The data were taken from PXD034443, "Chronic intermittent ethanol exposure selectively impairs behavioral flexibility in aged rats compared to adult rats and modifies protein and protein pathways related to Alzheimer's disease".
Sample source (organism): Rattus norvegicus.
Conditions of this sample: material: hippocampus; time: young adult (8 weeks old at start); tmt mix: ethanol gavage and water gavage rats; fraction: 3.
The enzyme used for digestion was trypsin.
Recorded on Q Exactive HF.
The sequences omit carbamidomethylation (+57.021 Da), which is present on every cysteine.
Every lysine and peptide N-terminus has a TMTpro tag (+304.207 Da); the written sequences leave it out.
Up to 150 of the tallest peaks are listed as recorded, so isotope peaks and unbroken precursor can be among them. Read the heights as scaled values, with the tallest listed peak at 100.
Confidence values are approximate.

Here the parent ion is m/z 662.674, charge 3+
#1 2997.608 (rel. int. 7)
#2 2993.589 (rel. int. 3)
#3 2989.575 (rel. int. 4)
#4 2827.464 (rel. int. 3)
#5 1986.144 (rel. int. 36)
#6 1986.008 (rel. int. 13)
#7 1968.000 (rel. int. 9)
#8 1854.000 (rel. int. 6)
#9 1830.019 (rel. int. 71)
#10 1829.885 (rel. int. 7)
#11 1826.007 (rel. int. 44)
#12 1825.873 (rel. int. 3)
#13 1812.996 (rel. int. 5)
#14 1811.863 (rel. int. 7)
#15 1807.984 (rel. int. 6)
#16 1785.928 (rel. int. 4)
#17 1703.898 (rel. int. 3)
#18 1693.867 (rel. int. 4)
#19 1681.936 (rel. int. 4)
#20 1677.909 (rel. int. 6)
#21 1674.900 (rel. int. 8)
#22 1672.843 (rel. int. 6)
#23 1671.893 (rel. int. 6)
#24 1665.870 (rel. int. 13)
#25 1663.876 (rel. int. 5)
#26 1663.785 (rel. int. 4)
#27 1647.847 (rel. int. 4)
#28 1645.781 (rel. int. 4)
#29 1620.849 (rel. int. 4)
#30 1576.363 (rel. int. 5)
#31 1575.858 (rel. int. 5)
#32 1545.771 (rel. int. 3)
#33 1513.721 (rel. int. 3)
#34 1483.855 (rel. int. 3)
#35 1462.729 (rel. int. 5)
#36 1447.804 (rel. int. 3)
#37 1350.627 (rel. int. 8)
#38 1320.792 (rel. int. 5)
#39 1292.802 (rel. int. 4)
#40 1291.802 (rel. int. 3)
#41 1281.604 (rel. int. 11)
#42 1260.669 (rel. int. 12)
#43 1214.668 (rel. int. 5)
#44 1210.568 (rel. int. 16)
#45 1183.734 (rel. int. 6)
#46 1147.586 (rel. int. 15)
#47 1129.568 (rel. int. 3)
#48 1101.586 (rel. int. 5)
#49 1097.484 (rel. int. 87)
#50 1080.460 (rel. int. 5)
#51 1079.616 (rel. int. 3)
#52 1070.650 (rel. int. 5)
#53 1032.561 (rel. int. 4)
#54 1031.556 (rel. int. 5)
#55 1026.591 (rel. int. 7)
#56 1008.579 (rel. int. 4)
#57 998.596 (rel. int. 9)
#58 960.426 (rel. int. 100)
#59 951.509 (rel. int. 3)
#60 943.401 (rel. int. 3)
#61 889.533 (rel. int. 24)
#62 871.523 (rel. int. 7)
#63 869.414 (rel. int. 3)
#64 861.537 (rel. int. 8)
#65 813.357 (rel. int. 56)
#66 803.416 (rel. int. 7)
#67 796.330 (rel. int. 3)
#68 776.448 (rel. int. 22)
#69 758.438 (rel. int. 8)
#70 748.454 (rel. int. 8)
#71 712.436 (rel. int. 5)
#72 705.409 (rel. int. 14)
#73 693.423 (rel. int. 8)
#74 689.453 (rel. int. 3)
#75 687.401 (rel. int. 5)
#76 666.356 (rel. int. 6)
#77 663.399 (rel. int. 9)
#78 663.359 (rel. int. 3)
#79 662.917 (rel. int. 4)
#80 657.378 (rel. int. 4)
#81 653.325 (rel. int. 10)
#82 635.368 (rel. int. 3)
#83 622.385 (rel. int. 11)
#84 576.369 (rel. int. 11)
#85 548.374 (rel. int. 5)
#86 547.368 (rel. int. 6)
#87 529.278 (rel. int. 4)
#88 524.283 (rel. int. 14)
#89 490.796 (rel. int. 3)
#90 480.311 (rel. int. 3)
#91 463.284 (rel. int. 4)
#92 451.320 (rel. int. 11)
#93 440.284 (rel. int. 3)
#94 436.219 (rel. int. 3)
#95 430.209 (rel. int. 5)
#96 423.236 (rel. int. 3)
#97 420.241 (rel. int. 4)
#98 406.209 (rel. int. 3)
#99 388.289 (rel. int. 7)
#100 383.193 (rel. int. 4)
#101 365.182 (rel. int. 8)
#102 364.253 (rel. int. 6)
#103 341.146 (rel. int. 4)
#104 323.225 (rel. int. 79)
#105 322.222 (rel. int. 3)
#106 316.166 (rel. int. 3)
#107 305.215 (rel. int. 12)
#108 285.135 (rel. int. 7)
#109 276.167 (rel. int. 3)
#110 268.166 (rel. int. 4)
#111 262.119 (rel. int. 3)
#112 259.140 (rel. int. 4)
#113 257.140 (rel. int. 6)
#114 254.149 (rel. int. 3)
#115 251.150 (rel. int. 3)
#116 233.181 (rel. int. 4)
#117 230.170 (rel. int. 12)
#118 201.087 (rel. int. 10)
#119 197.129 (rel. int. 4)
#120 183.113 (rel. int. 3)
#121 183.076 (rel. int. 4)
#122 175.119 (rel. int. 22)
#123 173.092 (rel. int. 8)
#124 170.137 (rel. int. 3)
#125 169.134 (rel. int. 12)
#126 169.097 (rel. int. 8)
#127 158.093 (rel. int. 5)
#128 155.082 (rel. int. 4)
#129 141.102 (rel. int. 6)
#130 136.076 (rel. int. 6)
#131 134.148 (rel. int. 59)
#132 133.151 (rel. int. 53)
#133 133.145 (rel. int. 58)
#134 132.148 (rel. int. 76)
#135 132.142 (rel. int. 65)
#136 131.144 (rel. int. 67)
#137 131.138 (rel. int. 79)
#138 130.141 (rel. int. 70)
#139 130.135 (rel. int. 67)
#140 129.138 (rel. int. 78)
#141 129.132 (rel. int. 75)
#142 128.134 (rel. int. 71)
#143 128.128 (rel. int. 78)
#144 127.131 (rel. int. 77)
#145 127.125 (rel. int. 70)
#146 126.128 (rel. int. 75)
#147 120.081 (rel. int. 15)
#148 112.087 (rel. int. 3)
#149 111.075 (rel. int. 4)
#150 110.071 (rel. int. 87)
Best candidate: EAISALHFCETFTR
How sure: 0.99
Mods: only the fixed ones; Calculated mass: 1985.0001 Da; Bonds covered: 10 of 13; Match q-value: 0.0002; Measured neutral mass: 1985.000 Da; Stretches of unproven order: E1-S4
Peak assignments:
175.119  y1 +R
276.167  y2 +T
423.236  y3 +F
524.283  y4 +T
653.325  y5 +E
813.357  y6 +C
960.426  y7 +F
1097.484  y8 +H
1210.568  y9 +L
1281.604  y10 +A
705.409  b4
776.448  b5 +A
889.533  b6 +L
1026.591  b7 +H
1462.729  b10 +FCE
158.093  y1-NH3
259.140  y2-NH3
406.209  y3-NH3
796.330  y6-NH3
943.401  y7-NH3
1080.460  y8-NH3
1350.627  y11-H2O
687.401  b4-H2O
758.438  b5-H2O
871.523  b6-H2O
1008.579  b7-H2O
1545.771  b11-H2O
748.454  a5
861.537  a6
998.596  a7
1986.008  parent
251.150  int LH
257.140  int HF-CO
285.135  int HF
110.071  immonium H
112.087  immonium R-NH3
120.081  immonium F
305.215  whole tag
126.128  reporter
127.125  reporter
127.131  reporter
128.128  reporter
128.134  reporter
129.132  reporter
129.138  reporter
130.135  reporter
130.141  reporter
131.138  reporter
131.144  reporter
132.142  reporter
132.148  reporter
133.145  reporter
133.151  reporter
134.148  reporter
111.075  immonium H+i